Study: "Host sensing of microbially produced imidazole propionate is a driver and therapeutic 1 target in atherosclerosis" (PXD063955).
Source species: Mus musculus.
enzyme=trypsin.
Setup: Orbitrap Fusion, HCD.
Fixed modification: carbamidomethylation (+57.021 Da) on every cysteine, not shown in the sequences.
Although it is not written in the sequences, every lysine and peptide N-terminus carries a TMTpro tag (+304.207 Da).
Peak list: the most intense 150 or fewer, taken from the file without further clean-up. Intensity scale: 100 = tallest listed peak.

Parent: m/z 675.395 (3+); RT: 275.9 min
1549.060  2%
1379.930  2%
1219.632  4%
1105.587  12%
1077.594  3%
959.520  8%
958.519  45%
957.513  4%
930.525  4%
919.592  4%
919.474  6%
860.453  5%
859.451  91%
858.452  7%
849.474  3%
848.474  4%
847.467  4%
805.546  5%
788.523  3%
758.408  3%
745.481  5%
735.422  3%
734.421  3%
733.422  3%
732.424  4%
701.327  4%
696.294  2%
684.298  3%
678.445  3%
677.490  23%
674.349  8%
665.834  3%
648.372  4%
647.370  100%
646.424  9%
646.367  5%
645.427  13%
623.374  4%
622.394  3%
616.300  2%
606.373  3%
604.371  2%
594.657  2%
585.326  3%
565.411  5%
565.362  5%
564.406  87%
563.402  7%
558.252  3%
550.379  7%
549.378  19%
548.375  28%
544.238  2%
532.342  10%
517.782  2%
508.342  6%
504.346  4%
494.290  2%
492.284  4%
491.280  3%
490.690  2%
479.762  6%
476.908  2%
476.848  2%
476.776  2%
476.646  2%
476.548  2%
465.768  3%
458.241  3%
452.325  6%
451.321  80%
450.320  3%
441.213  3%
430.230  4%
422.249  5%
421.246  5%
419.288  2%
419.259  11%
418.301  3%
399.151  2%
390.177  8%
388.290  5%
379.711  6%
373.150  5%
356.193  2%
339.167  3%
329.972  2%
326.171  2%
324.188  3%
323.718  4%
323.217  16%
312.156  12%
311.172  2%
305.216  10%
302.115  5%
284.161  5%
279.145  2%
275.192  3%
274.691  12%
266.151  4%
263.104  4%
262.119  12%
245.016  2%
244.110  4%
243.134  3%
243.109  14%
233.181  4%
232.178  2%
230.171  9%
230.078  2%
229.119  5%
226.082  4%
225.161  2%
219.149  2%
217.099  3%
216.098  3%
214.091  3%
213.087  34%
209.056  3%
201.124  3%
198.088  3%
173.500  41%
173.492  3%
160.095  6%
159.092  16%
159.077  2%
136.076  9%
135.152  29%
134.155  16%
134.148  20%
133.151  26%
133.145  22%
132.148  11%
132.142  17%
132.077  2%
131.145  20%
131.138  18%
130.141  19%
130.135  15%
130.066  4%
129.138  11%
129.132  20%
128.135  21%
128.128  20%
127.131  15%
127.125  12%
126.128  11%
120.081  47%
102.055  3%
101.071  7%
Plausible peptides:
1. NLDPDVFNQIIK, probability 99%
Share of listed intensity explained: 68%
Bonds covered: 10 of 11
From protein: RNA polymerase II-associated protein 3 (Rpap3, Q9D706)
Location: 580-591
Organism: Mus musculus
Neutral mass: 2023.163 Da
Order not shown by the fragments: P4-D5
Assigned peaks:
101.071: imm(Q)
120.081: imm(F)
126.128: reporter
127.125: reporter
127.131: reporter
128.128: reporter
128.135: reporter
129.132: reporter
129.138: reporter
130.135: reporter
130.141: reporter
131.138: reporter
131.145: reporter
132.142: reporter
132.148: reporter
133.145: reporter
133.151: reporter
134.148: reporter
134.155: reporter
135.152: reporter
201.124: int. LD-CO
213.087: int. DP
214.091: int. DP isotope
229.119: int. LD
243.109: int. NQ
244.110: int. NQ isotope
262.119: int. FN
305.216: whole tag
312.156: int. PDV
326.171: int. LDP
356.193: int. NQI
390.177: int. FNQ
419.259: b1+
451.321: y1+
452.325: y1+ isotope
504.346: a2+
532.342: b2+
564.406: y2+
565.411: y2+ isotope
647.370: b3+
648.372: b3+ isotope
677.490: y3+
701.327: int. PDVFNQ
788.523: y4-NH3+
805.546: y4+
859.451: b5+
860.453: b5+ isotope
919.592: y5+
930.525: a6+
958.519: b6+
959.520: b6+ isotope
1077.594: a7+
1105.587: b7+
1219.632: b8+